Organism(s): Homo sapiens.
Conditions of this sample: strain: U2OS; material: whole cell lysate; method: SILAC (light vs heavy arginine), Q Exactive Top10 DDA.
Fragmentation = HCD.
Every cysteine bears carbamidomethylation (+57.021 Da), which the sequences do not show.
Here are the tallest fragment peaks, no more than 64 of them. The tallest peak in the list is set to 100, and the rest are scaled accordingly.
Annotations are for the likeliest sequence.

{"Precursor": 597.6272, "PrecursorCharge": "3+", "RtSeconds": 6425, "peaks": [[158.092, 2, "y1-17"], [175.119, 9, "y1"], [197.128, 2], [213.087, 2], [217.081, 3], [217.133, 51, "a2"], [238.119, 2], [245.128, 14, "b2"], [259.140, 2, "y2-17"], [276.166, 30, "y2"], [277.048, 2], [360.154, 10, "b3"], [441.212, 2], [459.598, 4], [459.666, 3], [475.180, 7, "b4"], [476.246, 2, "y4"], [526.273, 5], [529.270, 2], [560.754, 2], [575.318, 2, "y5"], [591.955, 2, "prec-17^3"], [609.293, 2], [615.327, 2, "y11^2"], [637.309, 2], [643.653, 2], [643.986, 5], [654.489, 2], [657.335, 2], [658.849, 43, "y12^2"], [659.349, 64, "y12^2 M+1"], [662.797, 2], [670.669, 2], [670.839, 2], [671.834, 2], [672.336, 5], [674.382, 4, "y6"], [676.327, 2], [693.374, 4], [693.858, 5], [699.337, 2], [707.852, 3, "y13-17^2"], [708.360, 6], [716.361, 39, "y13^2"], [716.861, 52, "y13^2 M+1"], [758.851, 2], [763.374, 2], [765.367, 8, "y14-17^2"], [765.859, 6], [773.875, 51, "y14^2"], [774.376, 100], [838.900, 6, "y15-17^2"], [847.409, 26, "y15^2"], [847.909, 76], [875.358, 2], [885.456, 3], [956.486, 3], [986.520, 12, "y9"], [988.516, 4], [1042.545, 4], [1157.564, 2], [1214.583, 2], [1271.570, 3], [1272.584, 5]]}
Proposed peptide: PFDN[Deamidated]SSRPSQVVAETR
Confidence in the match: 0.99
Mods: deamidation on N4 | Molecular formula: C75H119N23O28 | Calculated mass: 1789.8595 Da | Error: +0.2 ppm | Intensity explained: 61% | Cleavages seen: 11 of 15 | Protein: Elongation factor 2 (EEF2, P13639) | Residues: 824-839 | Observed mass: 1789.860 Da | Residues the ladder does not order: S6-R7, P8-Q10, A13-E14